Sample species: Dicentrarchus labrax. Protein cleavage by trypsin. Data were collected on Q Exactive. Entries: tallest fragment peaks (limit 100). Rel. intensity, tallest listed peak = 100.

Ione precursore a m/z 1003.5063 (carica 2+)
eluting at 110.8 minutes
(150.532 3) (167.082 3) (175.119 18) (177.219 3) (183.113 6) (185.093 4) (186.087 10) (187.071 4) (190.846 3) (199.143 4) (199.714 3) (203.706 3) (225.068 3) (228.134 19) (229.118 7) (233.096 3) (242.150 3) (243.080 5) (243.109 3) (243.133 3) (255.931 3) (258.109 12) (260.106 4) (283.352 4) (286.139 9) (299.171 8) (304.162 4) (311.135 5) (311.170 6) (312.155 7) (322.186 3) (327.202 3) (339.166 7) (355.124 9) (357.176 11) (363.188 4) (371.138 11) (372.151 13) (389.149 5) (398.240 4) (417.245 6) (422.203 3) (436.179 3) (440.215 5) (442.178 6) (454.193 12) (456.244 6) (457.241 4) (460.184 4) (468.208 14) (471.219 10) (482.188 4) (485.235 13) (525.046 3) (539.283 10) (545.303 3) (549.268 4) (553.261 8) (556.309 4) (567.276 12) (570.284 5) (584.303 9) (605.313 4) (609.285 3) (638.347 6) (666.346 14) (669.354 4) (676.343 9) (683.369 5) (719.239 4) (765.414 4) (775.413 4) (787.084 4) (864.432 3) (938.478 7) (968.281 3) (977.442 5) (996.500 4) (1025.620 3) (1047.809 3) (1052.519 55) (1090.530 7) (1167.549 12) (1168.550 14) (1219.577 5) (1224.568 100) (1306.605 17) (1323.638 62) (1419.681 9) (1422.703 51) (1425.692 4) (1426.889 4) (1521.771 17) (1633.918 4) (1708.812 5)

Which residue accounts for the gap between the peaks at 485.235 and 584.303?
Observed difference: 99.068. Matching residue: valine (V). Residue mass: 99.068.

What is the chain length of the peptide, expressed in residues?
The peptide is 19 residues long.

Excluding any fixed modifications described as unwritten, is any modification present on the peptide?
None to report.

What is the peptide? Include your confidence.
LNAGEVVVGDGGYVMQLER
Match probability: 0.98

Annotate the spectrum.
{"175.119": "y1+", "186.087": "NA internal", "187.071": "GE internal", "199.143": "VV internal", "228.134": "b2+", "229.118": "EV internal", "242.150": "QL internal", "243.109": "NAG internal", "243.133": "LE internal", "258.109": "AGE internal", "260.106": "MQ internal", "286.139": "GEV internal", "299.171": "b3+", "304.162": "y2+", "339.166": "b4-NH3+", "357.176": "AGEV internal", "372.151": "NAGE internal", "417.245": "y3+", "457.241": "a5+", "468.208": "b5-NH3+", "485.235": "b5+", "545.303": "y4+", "556.309": "a6+", "567.276": "b6-NH3+", "584.303": "b6+", "666.346": "b7-NH3+", "676.343": "y5+", "683.369": "b7+", "765.414": "b8-NH3+", "775.413": "y6+", "938.478": "y7+", "1052.519": "y9+", "1167.549": "y10+", "1168.550": "y10+ iso1", "1224.568": "y11+", "1306.605": "y12-NH3+", "1323.638": "y12+", "1422.703": "y13+", "1521.771": "y14+"}

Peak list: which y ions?
y1, y2, y3, y4, y5, y6, y7, y9, y10, y11, y12, y13 and y14.

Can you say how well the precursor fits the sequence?
Expected m/z 1003.5042; deviation +2.1 ppm.

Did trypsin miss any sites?
No missed cleavages.